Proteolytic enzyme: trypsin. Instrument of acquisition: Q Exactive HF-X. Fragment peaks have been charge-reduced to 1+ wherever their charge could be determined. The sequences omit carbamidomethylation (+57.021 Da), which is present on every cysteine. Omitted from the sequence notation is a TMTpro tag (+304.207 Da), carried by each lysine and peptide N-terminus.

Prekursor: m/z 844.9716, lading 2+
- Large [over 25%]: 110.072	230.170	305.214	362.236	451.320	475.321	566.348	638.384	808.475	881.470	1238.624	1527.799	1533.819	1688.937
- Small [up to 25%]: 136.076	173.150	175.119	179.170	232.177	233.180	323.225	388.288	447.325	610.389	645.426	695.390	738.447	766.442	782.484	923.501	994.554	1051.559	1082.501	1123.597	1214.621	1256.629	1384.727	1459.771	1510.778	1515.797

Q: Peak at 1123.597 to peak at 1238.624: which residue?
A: The observed gap, 115.027, agrees with the residue mass of aspartate (D), 115.027.

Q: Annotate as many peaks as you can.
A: 1688.937 -> precursor, 881.470 -> b_5, 451.320 -> y_1, 475.321 -> b_2, 305.214 -> tag ion, 1238.624 -> b_8, 808.475 -> y_4, 362.236 -> b_1, 638.384 -> b_3, 566.348 -> y_2, 1123.597 -> b_7, 447.325 -> a_2, 766.442 -> b_4, 923.501 -> y_5, 994.554 -> b_6, 695.390 -> y_3, 1214.621 -> y_7, 610.389 -> a_3, 1051.559 -> y_6, 136.076 -> imm Y, 738.447 -> a_4

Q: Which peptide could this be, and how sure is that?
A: GLYQDLEDK
Confidence in the match: very strong

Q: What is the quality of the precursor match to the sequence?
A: From the calculated m/z, 844.9712, an error of +0.5 ppm follows.